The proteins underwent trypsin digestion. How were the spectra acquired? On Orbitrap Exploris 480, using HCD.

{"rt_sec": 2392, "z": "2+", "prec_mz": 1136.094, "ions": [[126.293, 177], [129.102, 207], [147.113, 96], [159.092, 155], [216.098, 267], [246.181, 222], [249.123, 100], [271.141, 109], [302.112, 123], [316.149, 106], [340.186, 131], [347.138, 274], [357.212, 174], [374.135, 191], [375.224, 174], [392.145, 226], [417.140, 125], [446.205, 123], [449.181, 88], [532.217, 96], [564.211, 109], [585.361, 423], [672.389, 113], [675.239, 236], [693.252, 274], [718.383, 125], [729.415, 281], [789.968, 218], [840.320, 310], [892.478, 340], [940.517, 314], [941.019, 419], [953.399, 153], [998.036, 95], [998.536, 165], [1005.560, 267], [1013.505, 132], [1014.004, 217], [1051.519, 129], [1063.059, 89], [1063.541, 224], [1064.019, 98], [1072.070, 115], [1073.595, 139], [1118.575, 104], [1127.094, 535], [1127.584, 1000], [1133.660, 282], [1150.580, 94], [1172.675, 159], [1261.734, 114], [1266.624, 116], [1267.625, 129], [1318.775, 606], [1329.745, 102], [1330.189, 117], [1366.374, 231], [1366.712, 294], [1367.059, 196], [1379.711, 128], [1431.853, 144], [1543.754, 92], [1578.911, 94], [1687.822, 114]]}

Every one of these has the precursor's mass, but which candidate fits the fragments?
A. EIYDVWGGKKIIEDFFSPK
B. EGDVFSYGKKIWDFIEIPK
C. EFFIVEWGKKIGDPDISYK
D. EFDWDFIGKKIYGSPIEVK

D. Count of matched b and y ions: 1 for A, 1 for B, 2 for C and 23 for D.

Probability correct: 99%
Labelled peaks: 147.113 (y1) | 246.181 (y2) | 375.224 (y3) | 585.361 (y5) | 672.389 (y6) | 729.415 (y7) | 892.478 (y8) | 1005.560 (y9) | 1133.660 (y10) | 1261.734 (y11) | 1318.775 (y12) | 1431.853 (y13) | 1578.911 (y14) | 789.968 (y14++) | 940.517 (y16++) | 998.036 (y17++) | 392.145 (b3) | 693.252 (b5) | 840.320 (b6) | 953.399 (b7) | 1266.624 (b10) | 1379.711 (b11) | 1013.505 (b17++) | 129.102 (y1-H2O) | 357.212 (y3-H2O) | 1063.059 (y18-NH3++) | 374.135 (b3-H2O) | 675.239 (b5-H2O) | 249.123 (a2) | 1127.094 (precursor-H2O++) | 1127.584 (precursor-NH3++) | 302.112 (DW internal) | 340.186 (PIE internal) | 417.140 (DWD internal) | 449.181 (FDW internal) | 564.211 (FDWD internal) | 159.092 (imm W) | 941.019 (y16++ isotope) | 998.536 (y17++ isotope) | 1014.004 (b17++ isotope) | 1267.625 (b10 isotope)